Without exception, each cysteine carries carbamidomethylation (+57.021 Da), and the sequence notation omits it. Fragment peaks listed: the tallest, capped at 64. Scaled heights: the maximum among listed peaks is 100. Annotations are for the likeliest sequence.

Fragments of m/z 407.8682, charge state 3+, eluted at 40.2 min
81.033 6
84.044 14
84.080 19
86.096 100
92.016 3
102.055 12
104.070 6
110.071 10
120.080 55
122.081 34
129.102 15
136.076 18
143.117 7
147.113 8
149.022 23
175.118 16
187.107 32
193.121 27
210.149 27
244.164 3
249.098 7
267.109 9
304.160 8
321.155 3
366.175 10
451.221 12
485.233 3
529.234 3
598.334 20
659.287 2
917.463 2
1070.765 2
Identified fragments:
* 84.044 = imm. E-H2O
* 86.096 = imm. L/I
* 102.055 = a1+
* 110.071 = imm. H
* 120.080 = imm. F
* 136.076 = imm. Y
* 175.118 = y1+
* 249.098 = b2-H2O+
* 267.109 = b2+
* 304.160 = y2+
* 366.175 = b3+
* 451.221 = y3+
* 529.234 = b4+
ID: EHVYELFER (confident)
PTMs: none
Chemical formula: C56H80N14O17
Monoisotopic mass: 1220.5826 Da
Precursor error: +0.1 ppm
Explained intensity: 53%
Cleavages seen: 6 of 8
Protein match: Spliceosome associated factor 3, U4/U6 recycling protein (Sart3, Q9JLI8)
Location: 168-176
Organism: Mus musculus
Observed mass: 1220.583 Da
Order taken from the database: E1-H2, E5-L6

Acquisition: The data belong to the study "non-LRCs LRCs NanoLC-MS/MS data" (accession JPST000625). organism=Mus musculus. Sample details: material: neural progenitor cells (CD133+CD24–), lateral ganglionic eminence; genotype: Tet-on H2B-GFP transgenic; treatment: doxycycline pulse at E9.5; time: embryonic day 17.5. Cleavage enzyme: trypsin. Instrument used: Q Exactive.